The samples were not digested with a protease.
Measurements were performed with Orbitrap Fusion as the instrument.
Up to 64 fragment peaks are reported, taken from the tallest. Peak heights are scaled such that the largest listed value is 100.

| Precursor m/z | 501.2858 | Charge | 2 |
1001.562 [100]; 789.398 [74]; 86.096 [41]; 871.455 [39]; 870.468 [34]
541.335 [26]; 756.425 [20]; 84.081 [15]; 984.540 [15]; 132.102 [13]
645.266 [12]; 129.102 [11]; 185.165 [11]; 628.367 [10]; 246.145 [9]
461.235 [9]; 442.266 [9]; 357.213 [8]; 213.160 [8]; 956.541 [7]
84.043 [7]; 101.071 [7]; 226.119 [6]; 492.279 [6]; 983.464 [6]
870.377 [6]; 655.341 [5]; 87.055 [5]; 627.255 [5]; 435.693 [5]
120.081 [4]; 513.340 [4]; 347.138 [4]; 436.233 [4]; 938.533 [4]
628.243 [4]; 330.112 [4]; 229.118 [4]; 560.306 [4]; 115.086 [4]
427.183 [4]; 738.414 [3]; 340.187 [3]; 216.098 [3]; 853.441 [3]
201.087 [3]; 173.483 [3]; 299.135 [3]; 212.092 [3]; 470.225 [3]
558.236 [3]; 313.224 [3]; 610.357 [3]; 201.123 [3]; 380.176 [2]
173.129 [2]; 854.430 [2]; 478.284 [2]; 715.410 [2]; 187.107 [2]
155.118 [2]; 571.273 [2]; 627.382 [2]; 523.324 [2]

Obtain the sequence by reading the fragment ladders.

The precursor sits at m/z 501.2858 with charge 2+, so the neutral mass is 1000.557 Da.

y ladder, read from the C-terminal end, beginning with water plus a proton (19.018):
y1 132.102: +113.084 = L/I
y2 246.145: +114.043 = N
y4 461.235: +215.090 = possibly N + T, or Q + S (order not shown)
y5 560.306: +99.071 = V
Spacing between the final y ion and MH+: 441.26 = a gap that this step does not resolve

Start at 1.007 (a proton) and follow the b series from the N-terminus:
b(n) 313.224: +312.217 = tentatively R + R
b(n) 442.266: +129.042 = E
b(n) 541.335: +99.069 = V
b(n) 628.367: +87.032 = S
b(n) 756.425: +128.058 = Q
b(n) 870.468: +114.043 = N
Difference between MH+ less water and the last b ion: 113.09 = L/I

Together the steps give <gap 312.217>EVSQNL, with each open stretch written as its mass. I and L are not distinguished.

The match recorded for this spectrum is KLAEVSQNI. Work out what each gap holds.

312.217 = KLA (calculated 312.216)
Calculated mass 1000.555 Da; observed 1000.557 Da.

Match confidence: 99%
Interpreted peaks: 1001.562 = prec, 86.096 = immonium L/I, 870.468 = b8, 541.335 = b5, 756.425 = b7, 84.081 = immonium K-NH3, 132.102 = y1, 628.367 = b6, 246.145 = y2, 461.235 = y4, 442.266 = b4, 101.071 = immonium Q, 492.279 = prec-H2O++, 87.055 = immonium N, 513.340 = a5, 229.118 = y2-NH3, 560.306 = y5, 738.414 = b7-H2O, 853.441 = b8-NH3, 313.224 = b3, 610.357 = b6-H2O, 523.324 = b5-H2O